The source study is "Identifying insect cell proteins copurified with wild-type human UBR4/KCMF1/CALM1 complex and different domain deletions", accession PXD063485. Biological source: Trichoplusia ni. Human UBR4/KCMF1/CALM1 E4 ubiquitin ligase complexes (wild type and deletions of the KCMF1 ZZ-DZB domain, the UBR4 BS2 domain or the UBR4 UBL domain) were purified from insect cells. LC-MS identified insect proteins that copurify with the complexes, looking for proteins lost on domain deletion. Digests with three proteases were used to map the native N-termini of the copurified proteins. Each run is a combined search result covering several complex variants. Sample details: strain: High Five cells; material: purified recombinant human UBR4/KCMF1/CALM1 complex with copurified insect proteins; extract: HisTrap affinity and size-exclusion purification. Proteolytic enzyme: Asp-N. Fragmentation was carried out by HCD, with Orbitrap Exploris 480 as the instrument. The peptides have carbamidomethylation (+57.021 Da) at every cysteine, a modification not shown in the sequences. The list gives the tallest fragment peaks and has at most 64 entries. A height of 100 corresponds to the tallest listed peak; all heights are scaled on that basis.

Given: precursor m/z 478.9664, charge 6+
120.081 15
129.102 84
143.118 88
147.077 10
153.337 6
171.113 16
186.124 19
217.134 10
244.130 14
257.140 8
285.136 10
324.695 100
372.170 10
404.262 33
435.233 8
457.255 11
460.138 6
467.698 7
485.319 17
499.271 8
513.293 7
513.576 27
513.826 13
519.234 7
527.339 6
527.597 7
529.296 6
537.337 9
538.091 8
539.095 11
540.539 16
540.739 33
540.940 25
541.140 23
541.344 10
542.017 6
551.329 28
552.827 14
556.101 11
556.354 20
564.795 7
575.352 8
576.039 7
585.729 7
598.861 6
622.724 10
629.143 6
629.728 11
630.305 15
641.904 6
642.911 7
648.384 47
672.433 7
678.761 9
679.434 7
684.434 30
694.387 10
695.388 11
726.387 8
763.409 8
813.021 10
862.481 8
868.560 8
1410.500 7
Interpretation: AVGKNKGLSKGGKKGVKKKIVDPFTRK (uncertain)
Annotated peaks:
324.695 → y5^2
143.118 → a2
129.102 → y1-18
648.384 → y5
404.262 → y3
551.329 → y4
171.113 → b2
120.081 → immonium F
763.409 → y6
862.481 → y7